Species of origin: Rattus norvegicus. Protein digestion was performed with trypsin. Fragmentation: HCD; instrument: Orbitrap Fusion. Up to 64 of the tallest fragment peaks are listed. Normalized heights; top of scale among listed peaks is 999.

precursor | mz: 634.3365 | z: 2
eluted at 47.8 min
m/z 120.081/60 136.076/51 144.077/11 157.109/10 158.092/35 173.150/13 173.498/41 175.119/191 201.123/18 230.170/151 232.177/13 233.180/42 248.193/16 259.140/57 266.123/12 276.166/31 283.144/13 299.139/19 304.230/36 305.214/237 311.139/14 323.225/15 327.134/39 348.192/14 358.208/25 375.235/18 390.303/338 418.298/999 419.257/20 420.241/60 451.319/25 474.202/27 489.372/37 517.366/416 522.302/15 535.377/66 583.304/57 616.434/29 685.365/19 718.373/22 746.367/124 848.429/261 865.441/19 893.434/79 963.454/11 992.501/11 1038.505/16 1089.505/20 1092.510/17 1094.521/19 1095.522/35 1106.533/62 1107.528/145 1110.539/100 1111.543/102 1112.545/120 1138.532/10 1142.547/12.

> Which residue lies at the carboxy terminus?
Arginine, symbol R.

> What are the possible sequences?
[+304.2071]-DYYFVTR - confident, 99%

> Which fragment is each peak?
y1+ at 175.119, y2+ at 276.166, y3+ at 375.235, y4+ at 522.302, y5+ at 685.365, y6+ at 848.429, b1+ at 420.241, b2+ at 583.304, b3+ at 746.367, b4+ at 893.434, b5+ at 992.501, y1-H2O+ at 157.109, y1-NH3+ at 158.092, y2-NH3+ at 259.140, y3-NH3+ at 358.208, a3+ at 718.373, a4+ at 865.441, int(FVT) at 348.192, int(YYF) at 474.202, Imm-F at 120.081, Imm-Y at 136.076, intact tag at 305.214

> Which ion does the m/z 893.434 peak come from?
m/z 893.434 is labelled b4+, which refers to the first 4 residues (DYYF), charge 1+.

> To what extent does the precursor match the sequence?
The theoretical value, m/z 634.3357, yields a relative error of +1.2 ppm.

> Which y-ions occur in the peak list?
y1, y2, y3, y4, y5 and y6.